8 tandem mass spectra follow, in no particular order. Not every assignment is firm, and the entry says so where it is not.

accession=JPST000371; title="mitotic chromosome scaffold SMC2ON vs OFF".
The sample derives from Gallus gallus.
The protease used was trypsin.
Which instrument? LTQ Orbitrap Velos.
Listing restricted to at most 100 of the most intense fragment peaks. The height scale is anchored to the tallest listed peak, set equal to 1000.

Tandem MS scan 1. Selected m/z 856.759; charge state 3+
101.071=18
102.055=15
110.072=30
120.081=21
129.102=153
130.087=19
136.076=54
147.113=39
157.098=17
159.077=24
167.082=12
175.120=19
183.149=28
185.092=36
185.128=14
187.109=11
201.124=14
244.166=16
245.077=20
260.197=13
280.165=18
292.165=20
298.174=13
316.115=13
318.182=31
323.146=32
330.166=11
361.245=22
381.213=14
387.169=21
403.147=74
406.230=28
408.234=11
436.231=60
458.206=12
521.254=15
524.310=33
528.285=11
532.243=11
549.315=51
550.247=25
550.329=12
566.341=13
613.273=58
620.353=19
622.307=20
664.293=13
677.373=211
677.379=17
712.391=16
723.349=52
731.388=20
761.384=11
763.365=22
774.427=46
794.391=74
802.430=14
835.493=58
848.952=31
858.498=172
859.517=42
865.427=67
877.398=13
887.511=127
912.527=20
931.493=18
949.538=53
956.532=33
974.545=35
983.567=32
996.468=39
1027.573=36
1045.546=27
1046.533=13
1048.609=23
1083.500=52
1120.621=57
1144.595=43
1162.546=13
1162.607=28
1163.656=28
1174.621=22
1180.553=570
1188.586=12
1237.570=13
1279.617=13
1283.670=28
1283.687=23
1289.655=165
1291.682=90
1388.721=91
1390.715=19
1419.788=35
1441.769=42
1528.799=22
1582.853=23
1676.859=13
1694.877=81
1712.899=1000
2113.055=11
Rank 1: (cam)-AGHIIQPISAEDVPSMAATTDTGTK (confidence 50%) / AGH(cam)IIQPISAEDVPSMAATTDTGTK (confidence 20%)
Same sequence; the site is what is uncertain.
Peak annotations for the first candidate: 147.113: y1 +K, 406.230: y4 +TGT, 521.254: y5 +D, 622.307: y6 +T, 723.349: y7 +T, 794.391: y8 +A, 865.427: y9 +A, 996.468: y10 +M, 1083.500: y11 +S, 1180.553: y12 +P, 1279.617: y13 +V, 323.146: b3 +(cam)-AGH, 436.231: b4 +I, 549.315: b5 +I, 677.373: b6 +Q, 774.427: b7 +P, 887.511: b8 +I, 974.545: b9 +S, 1174.621: b11 +AE, 1289.655: b12 +D, 1388.721: b13 +V, 129.102: y1-H2O, 130.087: y1-NH3, 1162.546: y12-H2O, 956.532: b9-H2O, 1027.573: b10-H2O, 101.071: a1, 408.234: a4, 859.517: a8, 316.115: int. AED, 387.169: int. PSMA, 403.147: int. SAED, 458.206: int. PSMAA, 102.055: imm E, 110.072: imm H

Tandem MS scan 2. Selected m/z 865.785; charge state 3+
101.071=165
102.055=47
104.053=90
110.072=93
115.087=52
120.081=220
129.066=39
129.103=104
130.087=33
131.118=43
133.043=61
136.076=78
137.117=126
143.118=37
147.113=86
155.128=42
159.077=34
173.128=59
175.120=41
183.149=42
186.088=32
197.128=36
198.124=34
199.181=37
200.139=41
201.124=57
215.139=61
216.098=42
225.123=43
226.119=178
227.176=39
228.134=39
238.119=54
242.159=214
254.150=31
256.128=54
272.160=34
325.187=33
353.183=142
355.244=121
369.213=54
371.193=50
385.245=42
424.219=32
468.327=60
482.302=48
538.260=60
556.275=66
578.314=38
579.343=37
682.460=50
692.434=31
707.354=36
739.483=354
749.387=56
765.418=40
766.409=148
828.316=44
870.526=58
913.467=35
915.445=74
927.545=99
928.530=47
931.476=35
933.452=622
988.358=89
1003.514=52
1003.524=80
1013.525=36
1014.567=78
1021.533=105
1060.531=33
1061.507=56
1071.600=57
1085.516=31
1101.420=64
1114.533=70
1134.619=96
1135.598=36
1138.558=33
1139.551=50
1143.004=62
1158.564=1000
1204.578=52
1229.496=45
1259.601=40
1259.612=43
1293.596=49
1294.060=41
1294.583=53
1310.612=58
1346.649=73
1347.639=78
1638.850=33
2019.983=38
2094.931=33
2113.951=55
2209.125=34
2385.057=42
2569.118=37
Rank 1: ELQANPLPSALLSTPQPEESSLGSK with an M+2 precursor (confidence 99%)
PTMs: none
Residues whose order the peaks leave open: E1-Q3, A4-N5, P6-L7, P8-A10, P17-E18, S20-S24
Peak annotations: 147.113: y1 +K, 578.314: y6, 707.354: y7 +E, 933.452: y9 +PE, 1061.507: y10 +Q, 1158.564: y11 +P, 1259.612: y12 +T, 1346.649: y13 +S, 371.193: b3 +ELQ, 556.275: b5 +AN, 766.409: b7 +PL, 1021.533: b10 +PSA, 1134.619: b11 +L, 129.103: y1-H2O, 130.087: y1-NH3, 915.445: y9-H2O, 225.123: b2-H2O, 353.183: b3-H2O, 424.219: b4-H2O, 538.260: b5-H2O, 749.387: b7-NH3, 1003.524: b10-H2O, 102.055: a1, 215.139: a2, 238.119: int. PSA-H2O, 254.150: int. SAL-H2O, 256.128: int. PSA, 272.160: int. SAL, 325.187: int. NPL, 369.213: int. LPSA, 385.245: int. SALL, 101.071: imm Q

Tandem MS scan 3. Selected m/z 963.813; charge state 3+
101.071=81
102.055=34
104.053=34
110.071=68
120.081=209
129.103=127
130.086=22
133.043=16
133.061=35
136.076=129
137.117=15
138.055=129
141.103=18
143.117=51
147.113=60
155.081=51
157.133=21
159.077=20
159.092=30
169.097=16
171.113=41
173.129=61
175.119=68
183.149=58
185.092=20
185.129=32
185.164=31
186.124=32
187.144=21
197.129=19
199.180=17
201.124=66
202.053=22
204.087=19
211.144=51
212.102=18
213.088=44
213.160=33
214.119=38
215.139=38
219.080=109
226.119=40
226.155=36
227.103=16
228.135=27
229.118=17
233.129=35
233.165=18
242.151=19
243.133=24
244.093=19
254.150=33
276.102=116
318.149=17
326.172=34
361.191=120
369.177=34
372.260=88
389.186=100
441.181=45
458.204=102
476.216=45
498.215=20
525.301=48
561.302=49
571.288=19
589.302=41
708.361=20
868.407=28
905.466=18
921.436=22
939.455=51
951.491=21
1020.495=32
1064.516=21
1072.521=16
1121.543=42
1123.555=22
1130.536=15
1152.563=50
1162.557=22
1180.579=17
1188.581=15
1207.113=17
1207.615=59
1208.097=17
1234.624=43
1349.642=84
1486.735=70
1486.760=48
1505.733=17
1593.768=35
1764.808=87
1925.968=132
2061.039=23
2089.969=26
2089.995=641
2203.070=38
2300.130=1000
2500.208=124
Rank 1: AM(ox)GISIPLPDIGDSGVDLTDEFQEPKK with an M+1 precursor (confidence 99%)
PTMs: oxidation on M2
From protein: Bromodomain-containing protein 7 (BRD7, Q5ZKG2)
Residues whose order the peaks leave open: A1-M2, P9-D10, G12-S14, G15-V16, E21-E24, P25-K26
Peak annotations: 147.113: y1 +K, 372.260: y3 +PK, 905.466: y7, 1020.495: y8 +D, 1121.543: y9 +T, 1234.624: y10 +L, 1349.642: y11 +D, 1505.733: y13 +GV, 1764.808: y16 +GDS, 939.455: y17(2+) +I, 2089.995: y19 +PD, 2203.070: y20 +L, 2300.130: y21 +P, 1207.113: y22(2+) +I, 2500.208: y23 +S, 219.080: b2 +AM(ox), 276.102: b3 +G, 389.186: b4 +I, 476.216: b5 +S, 589.302: b6 +I, 129.103: y1-H2O, 130.086: y1-NH3, 242.151: y4-H2O(2+), 155.081: b2-CH4SO, 212.102: b3-CH4SO, 458.204: b5-H2O, 525.301: b6-CH4SO, 571.288: b6-H2O, 361.191: a4, 561.302: a6, 143.117: int. GI-CO, 171.113: int. GI, 173.129: int. IS-CO, 183.149: int. IP-CO, 185.092: int. PD-CO, 187.144: int. LT-CO, 197.129: int. LT-H2O, 201.124: int. IS, 211.144: int. IP, 213.088: int. PD, 215.139: int. LT, 226.155: int. PK, 227.103: int. EP, 229.118: int. DI, 318.149: int. M(ox)GI, 326.172: int. LPD, 498.215: int. PDIGD, 101.071: imm Q, 102.055: imm E, 104.053: imm M, 120.081: imm F, 1207.615: y22(2+)+i

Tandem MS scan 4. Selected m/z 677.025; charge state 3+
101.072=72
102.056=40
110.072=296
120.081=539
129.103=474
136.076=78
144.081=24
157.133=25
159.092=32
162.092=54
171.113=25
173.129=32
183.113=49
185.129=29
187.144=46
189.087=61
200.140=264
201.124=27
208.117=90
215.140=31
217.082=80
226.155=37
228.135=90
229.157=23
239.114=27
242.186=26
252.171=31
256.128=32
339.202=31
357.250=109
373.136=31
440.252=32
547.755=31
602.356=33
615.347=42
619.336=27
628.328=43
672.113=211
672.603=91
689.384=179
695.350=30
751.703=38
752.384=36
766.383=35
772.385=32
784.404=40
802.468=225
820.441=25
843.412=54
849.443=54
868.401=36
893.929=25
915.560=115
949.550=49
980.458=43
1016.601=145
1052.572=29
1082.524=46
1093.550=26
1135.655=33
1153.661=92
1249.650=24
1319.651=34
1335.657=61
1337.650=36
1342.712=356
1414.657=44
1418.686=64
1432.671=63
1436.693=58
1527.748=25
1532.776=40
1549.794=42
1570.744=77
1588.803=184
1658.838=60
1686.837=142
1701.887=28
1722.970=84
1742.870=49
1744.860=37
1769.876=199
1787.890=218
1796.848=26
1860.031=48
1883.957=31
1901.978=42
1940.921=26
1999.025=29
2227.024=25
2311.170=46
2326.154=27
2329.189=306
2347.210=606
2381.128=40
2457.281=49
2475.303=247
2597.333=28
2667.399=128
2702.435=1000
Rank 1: TPQIPAAQQMLSFPEKNK with an M+1 precursor (confidence 30%)
Peak annotations: 615.347: y5, 849.443: y7 +SF, 1093.550: y9 +ML, 1588.803: y14, 1701.887: y15 +I, 440.252: b4, 129.103: y1-H2O, 171.113: a2, 101.072: imm Q, 102.056: imm E, 120.081: imm F

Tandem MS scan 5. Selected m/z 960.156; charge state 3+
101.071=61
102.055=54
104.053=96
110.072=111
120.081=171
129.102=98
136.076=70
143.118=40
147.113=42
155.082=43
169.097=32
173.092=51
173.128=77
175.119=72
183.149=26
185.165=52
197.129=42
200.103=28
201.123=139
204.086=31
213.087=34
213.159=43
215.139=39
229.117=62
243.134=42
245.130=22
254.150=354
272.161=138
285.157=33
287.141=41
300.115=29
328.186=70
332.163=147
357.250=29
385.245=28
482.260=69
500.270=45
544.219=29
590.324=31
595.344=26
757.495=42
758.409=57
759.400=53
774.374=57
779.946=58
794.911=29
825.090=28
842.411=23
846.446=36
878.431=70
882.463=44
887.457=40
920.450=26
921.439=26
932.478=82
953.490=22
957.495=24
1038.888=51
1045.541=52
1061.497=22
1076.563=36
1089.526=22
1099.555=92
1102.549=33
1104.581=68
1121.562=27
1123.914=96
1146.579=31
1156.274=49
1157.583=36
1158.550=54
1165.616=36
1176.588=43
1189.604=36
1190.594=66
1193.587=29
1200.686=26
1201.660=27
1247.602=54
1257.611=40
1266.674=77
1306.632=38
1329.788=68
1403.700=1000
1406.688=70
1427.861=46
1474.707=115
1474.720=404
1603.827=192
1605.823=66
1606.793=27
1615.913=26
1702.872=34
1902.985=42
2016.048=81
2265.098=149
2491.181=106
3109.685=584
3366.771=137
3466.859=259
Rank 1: ATVLDLSC(cam)N(deam)SLVSLPSDFC(cam)SLTHLVK with an M+1 precursor (confidence 70%) / ATVLDLSC(cam)NSLVSLPSDFC(cam)SLTHLVK with an M+2 precursor (confidence 20%)
Either deamidation, or the instrument picked a heavier isotope.
From protein: Leucine-rich repeat-containing protein 59 (LRRC59, Q5F334)
Peak annotations for the first candidate: 147.113: y1 +K, 1104.581: y9, 1306.632: y11 +SD, 1403.700: y12 +P, 1603.827: y14 +SL, 1702.872: y15 +V, 1902.985: y17 +SL, 1089.526: y19(2+) +C(cam)N(deam), 2265.098: y20 +S, 1189.604: y21(2+) +L, 173.092: b2 +AT, 272.161: b3 +V, 385.245: b4 +L, 500.270: b5 +D, 1474.720: b14, 129.102: y1-H2O, 155.082: b2-H2O, 254.150: b3-H2O, 482.260: b5-H2O, 595.344: b6-H2O, 842.411: b8-H2O, 1158.550: b11-NH3, 1257.611: b12-NH3, 357.250: a4, 173.128: int. TV-CO, 185.165: int. VL-CO, 197.129: int. LT-H2O, 201.123: int. TV, 213.159: int. VL, 215.139: int. LT, 229.117: int. LD, 328.186: int. VLD, 110.072: imm H, 120.081: imm F

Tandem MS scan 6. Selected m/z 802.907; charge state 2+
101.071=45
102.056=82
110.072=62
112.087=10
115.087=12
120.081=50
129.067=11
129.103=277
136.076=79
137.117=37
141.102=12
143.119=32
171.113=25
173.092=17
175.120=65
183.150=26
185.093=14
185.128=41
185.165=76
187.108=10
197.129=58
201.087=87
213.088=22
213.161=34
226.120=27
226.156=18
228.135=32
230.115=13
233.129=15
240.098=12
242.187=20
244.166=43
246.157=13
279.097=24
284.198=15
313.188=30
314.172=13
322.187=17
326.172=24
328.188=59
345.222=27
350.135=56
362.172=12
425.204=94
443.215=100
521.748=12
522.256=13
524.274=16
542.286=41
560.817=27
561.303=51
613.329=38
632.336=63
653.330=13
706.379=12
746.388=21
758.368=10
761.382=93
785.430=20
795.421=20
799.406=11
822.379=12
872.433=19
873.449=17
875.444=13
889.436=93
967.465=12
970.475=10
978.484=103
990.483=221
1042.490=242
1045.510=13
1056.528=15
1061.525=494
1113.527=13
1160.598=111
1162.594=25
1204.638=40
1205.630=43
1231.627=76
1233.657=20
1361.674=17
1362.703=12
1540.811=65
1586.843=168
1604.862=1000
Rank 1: ELEAVATQEASEVAR with an M+2 precursor (confidence 99%)
PTMs: none
Residues whose order the peaks leave open: E1-E3, S11-E12
Peak annotations: 175.120: y1 +R, 246.157: y2 +A, 345.222: y3 +V, 561.303: y5 +SE, 632.336: y6 +A, 761.382: y7 +E, 889.436: y8 +Q, 990.483: y9 +T, 1061.525: y10 +A, 1160.598: y11 +V, 1231.627: y12 +A, 443.215: b4, 542.286: b5 +V, 613.329: b6 +A, 1042.490: b10, 522.256: y10-H2O(2+), 425.204: b4-H2O, 524.274: b5-H2O, 102.056: a1, 314.172: int. LEA, 101.071: imm Q, 112.087: imm R-NH3

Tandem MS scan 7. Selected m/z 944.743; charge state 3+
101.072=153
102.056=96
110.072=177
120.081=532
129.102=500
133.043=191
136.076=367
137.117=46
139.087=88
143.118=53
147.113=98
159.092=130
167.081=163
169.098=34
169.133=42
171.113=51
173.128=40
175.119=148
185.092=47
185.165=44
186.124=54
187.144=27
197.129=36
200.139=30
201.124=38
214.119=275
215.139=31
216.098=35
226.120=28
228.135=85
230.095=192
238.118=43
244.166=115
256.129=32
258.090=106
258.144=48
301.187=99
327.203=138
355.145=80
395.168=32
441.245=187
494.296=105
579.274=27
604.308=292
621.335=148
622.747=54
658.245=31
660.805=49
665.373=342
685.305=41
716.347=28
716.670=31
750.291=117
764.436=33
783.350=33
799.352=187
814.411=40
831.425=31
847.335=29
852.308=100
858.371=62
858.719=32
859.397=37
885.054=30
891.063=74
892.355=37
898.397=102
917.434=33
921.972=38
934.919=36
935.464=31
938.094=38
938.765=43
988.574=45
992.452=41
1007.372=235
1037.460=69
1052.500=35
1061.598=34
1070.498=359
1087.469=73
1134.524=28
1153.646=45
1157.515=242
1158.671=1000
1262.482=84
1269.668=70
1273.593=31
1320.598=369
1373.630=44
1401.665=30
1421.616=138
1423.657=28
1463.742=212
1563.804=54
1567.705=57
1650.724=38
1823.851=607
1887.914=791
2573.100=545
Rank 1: C(cam)PPSSESFDPSAFTYSGTLNC(cam)SHGPK with an M+2 precursor (confidence 99%)
PTMs: carbamidomethylation on C1 and carbamidomethylation on C21
From protein: RLF zinc finger (RLF, A0A8V0YP65)
Residues whose order the peaks leave open: C1-P2, S4-E6, S7-F8, P10-A12, F13-T14, G17-L19, C21-H23
Peak annotations: 147.113: y1 +K, 244.166: y2 +P, 301.187: y3 +G, 685.305: y6 +C(cam)SH, 799.352: y7 +N, 1070.498: y10 +GTL, 1157.515: y11 +S, 579.274: y11(2+), 1320.598: y12 +Y, 660.805: y12(2+), 1823.851: y17, 2573.100: y24, 258.090: b2 +C(cam)P, 355.145: b3 +P, 658.245: b6 +SSE, 892.355: b8 +SF, 1007.372: b9 +D, 1262.482: b12 +PSA, 129.102: y1-H2O, 1052.500: y10-H2O, 133.043: a1, 230.095: a2, 238.118: int. PSA-H2O, 256.129: int. PSA, 102.056: imm E, 110.072: imm H, 120.081: imm F, 136.076: imm Y

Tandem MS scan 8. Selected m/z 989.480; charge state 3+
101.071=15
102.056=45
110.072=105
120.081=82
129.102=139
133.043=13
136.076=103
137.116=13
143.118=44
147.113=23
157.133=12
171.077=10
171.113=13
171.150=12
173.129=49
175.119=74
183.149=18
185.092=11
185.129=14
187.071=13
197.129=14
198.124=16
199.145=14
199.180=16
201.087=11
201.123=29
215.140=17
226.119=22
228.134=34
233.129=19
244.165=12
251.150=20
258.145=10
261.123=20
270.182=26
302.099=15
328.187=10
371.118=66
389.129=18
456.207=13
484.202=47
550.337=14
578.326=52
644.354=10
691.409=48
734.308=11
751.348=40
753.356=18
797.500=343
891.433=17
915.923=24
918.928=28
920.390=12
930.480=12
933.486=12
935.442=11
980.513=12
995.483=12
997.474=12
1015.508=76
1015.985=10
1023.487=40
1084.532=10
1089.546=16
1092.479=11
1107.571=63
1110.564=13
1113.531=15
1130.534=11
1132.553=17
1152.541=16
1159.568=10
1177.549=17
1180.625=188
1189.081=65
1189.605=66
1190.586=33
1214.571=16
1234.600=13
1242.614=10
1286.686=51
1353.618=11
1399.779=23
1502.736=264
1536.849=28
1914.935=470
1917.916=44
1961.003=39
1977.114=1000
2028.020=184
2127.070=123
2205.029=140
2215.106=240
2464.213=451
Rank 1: DGESISYSVLPLSDGPEGSTSSRPQMIR with an M+1 precursor (confidence 90%)
PTMs: none
From protein: ZZ-type zinc finger-containing protein 3 (ZZZ3, F1NID3)
Residues whose order the peaks leave open: D1-E3, S6-Y7, P11-D14, G15-R23, P24-I27
Peak annotations: 175.119: y1 +R, 644.354: y5, 1502.736: y14, 1914.935: y18, 2028.020: y19 +L, 2127.070: y20 +V, 1107.571: y21(2+) +S, 2464.213: y23 +SY, 302.099: b3 +DGE, 389.129: b4 +S, 371.118: b4-H2O, 484.202: b5-H2O, 734.308: b7-H2O, 920.390: b9-H2O, 1130.534: b11-H2O, 1152.541: b23-H2O(2+), 101.071: imm Q, 102.056: imm E, 136.076: imm Y